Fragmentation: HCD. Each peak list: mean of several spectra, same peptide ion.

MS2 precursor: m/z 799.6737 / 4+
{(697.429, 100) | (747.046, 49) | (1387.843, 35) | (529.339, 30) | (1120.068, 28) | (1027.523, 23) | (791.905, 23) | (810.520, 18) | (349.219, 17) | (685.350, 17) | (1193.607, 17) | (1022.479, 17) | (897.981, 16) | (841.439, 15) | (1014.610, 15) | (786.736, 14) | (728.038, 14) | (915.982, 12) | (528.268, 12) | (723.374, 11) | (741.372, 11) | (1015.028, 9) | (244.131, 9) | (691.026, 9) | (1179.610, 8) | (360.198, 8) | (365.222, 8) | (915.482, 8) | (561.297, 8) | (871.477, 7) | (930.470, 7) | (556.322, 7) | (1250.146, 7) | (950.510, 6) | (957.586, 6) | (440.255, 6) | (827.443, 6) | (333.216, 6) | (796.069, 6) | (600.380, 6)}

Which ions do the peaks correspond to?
[(333.216, "y3"), (529.339, "y5"), (600.380, "y6"), (697.429, "y7"), (349.219, "y7^2+"), (810.520, "y8"), (957.586, "y9"), (1014.610, "y10"), (1022.479, "b8"), (723.374, "b12^2+"), (791.905, "b13^2+"), (528.268, "b13^3+"), (841.439, "b14^2+"), (897.981, "b15^2+"), (1027.523, "b18^2+"), (685.350, "b18^3+"), (728.038, "b19^3+"), (1120.068, "b20^2+"), (747.046, "b20^3+"), (1193.607, "b21^2+"), (796.069, "b21^3+"), (1250.146, "b22^2+"), (365.222, "internal PAPV")]

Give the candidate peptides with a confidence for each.
RYQLQMSDGRPLHVISGDQGFLPAPVSVK
ID confidence: 99%
Close rivals: none found